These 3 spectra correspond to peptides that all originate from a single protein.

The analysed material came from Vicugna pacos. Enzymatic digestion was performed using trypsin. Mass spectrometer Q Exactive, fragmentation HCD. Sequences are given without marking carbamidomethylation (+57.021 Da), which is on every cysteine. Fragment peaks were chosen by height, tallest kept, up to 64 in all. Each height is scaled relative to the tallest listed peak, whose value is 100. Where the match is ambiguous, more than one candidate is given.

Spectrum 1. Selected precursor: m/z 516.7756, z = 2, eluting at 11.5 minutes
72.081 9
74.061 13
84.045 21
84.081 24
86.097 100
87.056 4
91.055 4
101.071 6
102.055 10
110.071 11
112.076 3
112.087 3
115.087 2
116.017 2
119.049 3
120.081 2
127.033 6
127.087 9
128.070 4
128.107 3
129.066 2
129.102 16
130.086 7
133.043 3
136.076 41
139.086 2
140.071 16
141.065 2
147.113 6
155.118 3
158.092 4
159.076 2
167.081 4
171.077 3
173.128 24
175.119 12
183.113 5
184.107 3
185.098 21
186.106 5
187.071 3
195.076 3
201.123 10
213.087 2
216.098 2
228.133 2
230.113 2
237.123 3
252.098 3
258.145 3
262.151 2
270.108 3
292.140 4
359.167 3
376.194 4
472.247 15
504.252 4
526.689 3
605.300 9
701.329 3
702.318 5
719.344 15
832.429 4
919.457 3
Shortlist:
* LSINTQNSR | high
Peaks accounted for: 86.097 = L/I immonium, 173.128 = a2, 84.045 = Q-NH3 immonium, 719.344 = y6, 74.061 = T immonium, 175.119 = y1, 201.123 = b2, 605.300 = y5, 101.071 = Q immonium, 183.113 = b2-H2O, 702.318 = y6-NH3, 832.429 = y7, 504.252 = y4, 158.092 = y1-NH3, 376.194 = y3, 87.056 = N immonium, 112.087 = R-NH3 immonium, 919.457 = y8, 701.329 = y6-H2O, 359.167 = y3-NH3, 262.151 = y2

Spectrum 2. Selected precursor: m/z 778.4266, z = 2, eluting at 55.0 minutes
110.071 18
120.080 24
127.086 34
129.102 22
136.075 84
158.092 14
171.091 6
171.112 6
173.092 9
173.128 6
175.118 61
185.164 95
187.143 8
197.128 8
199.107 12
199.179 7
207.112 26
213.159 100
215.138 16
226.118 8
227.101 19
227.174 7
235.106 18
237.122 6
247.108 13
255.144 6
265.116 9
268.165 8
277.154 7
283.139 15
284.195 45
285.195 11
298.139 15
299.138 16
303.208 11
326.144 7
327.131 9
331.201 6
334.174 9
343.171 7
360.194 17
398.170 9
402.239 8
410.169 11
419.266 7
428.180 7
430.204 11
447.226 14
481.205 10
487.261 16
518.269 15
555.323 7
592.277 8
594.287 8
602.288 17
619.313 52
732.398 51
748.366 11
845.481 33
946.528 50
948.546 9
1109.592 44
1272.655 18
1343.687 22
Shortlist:
* LVAYYTLITASGQR | high
Peaks accounted for: 213.159 = b2, 185.164 = a2, 136.075 = Y immonium, 175.118 = y1, 619.313 = y6, 732.398 = y7, 946.528 = y9, 284.195 = b3, 1109.592 = y10, 845.481 = y8, 207.112 = AY-CO internal, 1343.687 = y12, 235.106 = AY internal, 1272.655 = y11, 360.194 = y3, 602.288 = y6-NH3, 299.138 = YY-CO internal, 215.138 = TL internal, 518.269 = y5, 447.226 = y4, 158.092 = y1-NH3, 247.108 = YT-H2O internal, 410.169 = YYT-H2O internal, 430.204 = y4-NH3, 173.092 = TA internal, 327.131 = YY internal, 398.170 = AYY internal, 334.174 = VAY internal, 265.116 = YT internal, 187.143 = TL-CO internal, 197.128 = TL-H2O internal, 227.174 = LI internal, 199.179 = LI-CO internal, 428.180 = YYT internal, 343.171 = y3-NH3, 237.122 = YT-CO internal, 171.112 = VA internal

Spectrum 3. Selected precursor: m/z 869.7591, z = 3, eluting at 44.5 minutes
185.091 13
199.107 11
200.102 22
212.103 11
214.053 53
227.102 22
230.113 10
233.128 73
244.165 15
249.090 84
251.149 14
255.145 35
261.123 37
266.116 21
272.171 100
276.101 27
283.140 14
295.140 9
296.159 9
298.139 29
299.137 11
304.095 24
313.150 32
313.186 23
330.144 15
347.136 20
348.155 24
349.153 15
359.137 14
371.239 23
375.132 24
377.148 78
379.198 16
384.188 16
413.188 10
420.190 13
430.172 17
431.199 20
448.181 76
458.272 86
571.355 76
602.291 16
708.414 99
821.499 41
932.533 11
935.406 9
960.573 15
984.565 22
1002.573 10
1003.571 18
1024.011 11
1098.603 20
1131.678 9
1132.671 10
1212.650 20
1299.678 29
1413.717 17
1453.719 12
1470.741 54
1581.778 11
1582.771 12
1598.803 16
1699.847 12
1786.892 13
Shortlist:
* TM(ox)QALPYSTQGNSNNYLHLSVPR | high
Peaks accounted for: 272.171 = y2, 708.414 = y6, 458.272 = y4, 249.090 = b2, 377.148 = b3, 448.181 = b4, 571.355 = y5, 233.128 = PY-CO internal, 1470.741 = y13, 821.499 = y7, 261.123 = PY internal, 255.145 = y2-NH3, 313.150 = b3-CH4SO, 1299.678 = y11, 276.101 = M(ox)Q internal, 348.155 = PYS internal, 313.186 = QAL internal, 371.239 = y3, 200.102 = QA internal, 984.565 = y8, 347.136 = M(ox)QA internal, 1212.650 = y10, 1098.603 = y9, 430.172 = b4-H2O, 1413.717 = y12, 384.188 = b4-CH4SO, 1598.803 = y14, 330.144 = PYS-H2O internal, 349.153 = a3, 251.149 = LH internal, 359.137 = b3-H2O, 420.190 = a4, 1786.892 = y16, 185.091 = b2-CH4SO, 1453.719 = y13-NH3, 1582.771 = y14-NH3 M+1, 1699.847 = y15, 212.103 = TQ-H2O internal, 1581.778 = y14-NH3, 1024.011 = y18 2+, 230.113 = TQ internal

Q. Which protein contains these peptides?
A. Complement C3 (C3, A0A6I9IV73).